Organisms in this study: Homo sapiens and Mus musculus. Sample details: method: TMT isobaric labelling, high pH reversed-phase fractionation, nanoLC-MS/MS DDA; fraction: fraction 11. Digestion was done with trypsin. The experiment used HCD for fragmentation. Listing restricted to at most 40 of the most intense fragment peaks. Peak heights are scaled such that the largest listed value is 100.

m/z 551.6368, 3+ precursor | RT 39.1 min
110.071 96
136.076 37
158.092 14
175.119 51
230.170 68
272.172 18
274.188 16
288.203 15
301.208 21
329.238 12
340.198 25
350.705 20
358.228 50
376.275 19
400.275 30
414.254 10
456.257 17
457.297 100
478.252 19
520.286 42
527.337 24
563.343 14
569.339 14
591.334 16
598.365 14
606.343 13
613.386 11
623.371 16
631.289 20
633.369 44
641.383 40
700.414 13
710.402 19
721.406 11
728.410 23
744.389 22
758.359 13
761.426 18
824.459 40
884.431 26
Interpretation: [+229.1629]-TM[+15.9949]IHTPENPVIR (99%)
PTMs: a TMT 6/10/11-plex tag on the N-terminus and oxidation on M2
Calculated mass: 1651.8919 Da
Precursor error: -2.0 ppm
Explained intensity: 35%
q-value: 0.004
Observed mass: 1651.889 Da
Order taken from the database: T1-M2, H4-T5, P6-E7, N8-V10
Peak labels:
- 110.071: imm. H
- 158.092: y1-NH3
- 175.119: y1
- 230.170: whole tag
- 288.203: y2
- 414.254: b2-CH4SO
- 478.252: b2
- 527.337: b3-CH4SO
- 563.343: a3
- 591.334: b3
- 598.365: y5
- 824.459: y7